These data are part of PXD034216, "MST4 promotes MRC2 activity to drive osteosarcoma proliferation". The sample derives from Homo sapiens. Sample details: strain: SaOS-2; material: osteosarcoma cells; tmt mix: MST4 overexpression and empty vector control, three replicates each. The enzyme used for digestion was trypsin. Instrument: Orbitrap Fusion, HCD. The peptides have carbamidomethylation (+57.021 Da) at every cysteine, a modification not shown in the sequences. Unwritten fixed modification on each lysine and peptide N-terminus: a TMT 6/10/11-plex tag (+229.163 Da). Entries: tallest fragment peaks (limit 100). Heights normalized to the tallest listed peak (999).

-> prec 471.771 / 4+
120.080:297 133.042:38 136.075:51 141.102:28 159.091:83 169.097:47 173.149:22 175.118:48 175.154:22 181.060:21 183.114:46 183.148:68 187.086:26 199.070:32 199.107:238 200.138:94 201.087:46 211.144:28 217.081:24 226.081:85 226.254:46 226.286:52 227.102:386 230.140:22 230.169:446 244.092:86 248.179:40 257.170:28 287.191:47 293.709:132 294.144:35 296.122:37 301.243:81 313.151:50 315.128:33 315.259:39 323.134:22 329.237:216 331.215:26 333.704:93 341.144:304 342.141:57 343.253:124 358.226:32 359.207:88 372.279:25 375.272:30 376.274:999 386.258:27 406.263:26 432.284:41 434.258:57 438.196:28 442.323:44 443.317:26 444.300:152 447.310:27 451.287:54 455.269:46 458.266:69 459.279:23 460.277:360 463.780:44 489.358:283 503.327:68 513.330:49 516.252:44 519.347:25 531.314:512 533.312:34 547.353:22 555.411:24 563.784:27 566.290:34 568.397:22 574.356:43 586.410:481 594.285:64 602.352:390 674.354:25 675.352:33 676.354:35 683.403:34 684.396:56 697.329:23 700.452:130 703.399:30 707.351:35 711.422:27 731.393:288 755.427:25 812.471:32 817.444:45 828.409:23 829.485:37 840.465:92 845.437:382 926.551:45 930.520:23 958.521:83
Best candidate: VMAAENIPENPLK - 0.99
Modified residues: only the fixed ones
Molecular formula: C78[13C]8H144N18[15N]2O24S
Bond coverage: 11 of 12
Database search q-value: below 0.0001
Measured neutral mass: 1883.055 Da
Order taken from the database: P8-E9
Identified fragments: y1 376.274 | y2 489.358 | y3 586.410 | y3 2+ 293.709 | y4 700.452 | y6 926.551 | y6 2+ 463.780 | b1 329.237 | b2 460.277 | b3 531.314 | b4 602.352 | b5 731.393 | b6 845.437 | b7 958.521 | y3-H2O 568.397 | y5-NH3 812.471 | y6-NH3 2+ 455.269 | b6-NH3 828.409 | a1 301.243 | a2 432.284 | a4 574.356 | a5 703.399 | a6 817.444 | a7 930.520 | internal IP-CO 183.148 | internal PE-CO 199.107 | internal AE 201.087 | internal IP 211.144 | internal EN-H2O 226.081 | internal PE 227.102 | internal EN 244.092 | internal AEN 315.128 | internal PEN-H2O 323.134 | internal PEN 341.144 | internal PENP 438.196 | intact tag 230.169